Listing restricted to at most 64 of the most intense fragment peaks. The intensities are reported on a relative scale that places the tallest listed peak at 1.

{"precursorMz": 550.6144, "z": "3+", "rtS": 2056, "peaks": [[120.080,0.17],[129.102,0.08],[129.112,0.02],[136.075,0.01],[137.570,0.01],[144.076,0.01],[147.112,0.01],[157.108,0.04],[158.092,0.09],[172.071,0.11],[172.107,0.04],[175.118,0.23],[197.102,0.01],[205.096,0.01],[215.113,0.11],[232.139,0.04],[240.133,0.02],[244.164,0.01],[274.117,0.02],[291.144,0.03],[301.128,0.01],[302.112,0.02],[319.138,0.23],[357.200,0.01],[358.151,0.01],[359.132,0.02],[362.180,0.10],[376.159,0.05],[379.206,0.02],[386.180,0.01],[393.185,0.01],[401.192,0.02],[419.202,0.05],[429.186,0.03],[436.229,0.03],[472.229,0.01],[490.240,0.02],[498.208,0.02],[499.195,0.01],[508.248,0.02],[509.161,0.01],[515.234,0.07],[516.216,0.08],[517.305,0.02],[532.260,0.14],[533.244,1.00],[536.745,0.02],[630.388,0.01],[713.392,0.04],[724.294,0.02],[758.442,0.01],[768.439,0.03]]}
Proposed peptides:
1. GHNTGEQPAQLGLATR [high]
Mods: none | Molecular formula: C68H112N24O24 | Precursor mass error: -4.1 ppm | Bond coverage: 5 of 15 | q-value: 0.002
Identified fragments: 175.118 [y1]; 158.092 [y1-NH3]; 157.108 [y1-H2O]; 517.305 [y5]; 724.294 [b7]; 129.112 [imm(R)]; 630.388 [y6]; 758.442 [y7]

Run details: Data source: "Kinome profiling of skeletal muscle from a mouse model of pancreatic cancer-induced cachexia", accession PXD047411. Sample: Mus musculus. Recorded for this sample: strain: C57BL/6J; material: quadriceps muscle; extract: multiplexed kinase inhibitor bead enrichment. The sample was digested using trypsin. The instrument in this experiment was Q Exactive HF; ions were fragmented by HCD.